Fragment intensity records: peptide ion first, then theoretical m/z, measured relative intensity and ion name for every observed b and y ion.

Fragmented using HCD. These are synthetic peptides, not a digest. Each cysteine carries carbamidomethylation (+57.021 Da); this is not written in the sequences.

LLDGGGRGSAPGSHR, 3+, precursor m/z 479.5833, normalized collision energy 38
175.119   32% y1
227.175   7% b2
277.146   4% y5++
312.178   5% y2
399.210   3% y3
456.231   5% y4
519.763   3% y11++
548.274   100% y12++
553.284   23% y5
605.787   92% y13++
624.321   6% y6
662.329   33% y14++
711.353   3% y7
768.375   13% y8

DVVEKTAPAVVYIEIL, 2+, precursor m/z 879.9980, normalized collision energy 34
132.102   14% y1
215.103   21% b2
245.186   27% y2
314.171   15% b3
374.229   3% y3
420.727   3% b8++
443.214   10% b4
456.245   17% b9++
505.779   89% b10++
555.314   71% b11++
571.309   6% b5
636.845   13% b12++
672.356   9% b6
693.387   2% b13++
743.393   25% b7
840.446   2% b8
911.483   39% b9
1010.552   100% b10
1109.620   88% b11
1272.683   17% b12
1514.810   1% b14

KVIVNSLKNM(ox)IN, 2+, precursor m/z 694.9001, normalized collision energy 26
133.061   12% y1
228.171   28% b2
246.145   12% y2
341.255   44% b3
393.180   8% y3
440.323   44% b4
507.223   12% y4
554.366   12% b5
572.331   48% b10++
628.873   100% b11++
635.318   28% y5
641.398   12% b6
748.402   12% y6
754.482   28% b7
835.434   36% y7
882.577   20% b8
949.477   64% y8
996.620   12% b9
1048.546   56% y9
1143.655   12% b10
1161.630   56% y10
1260.698   16% y11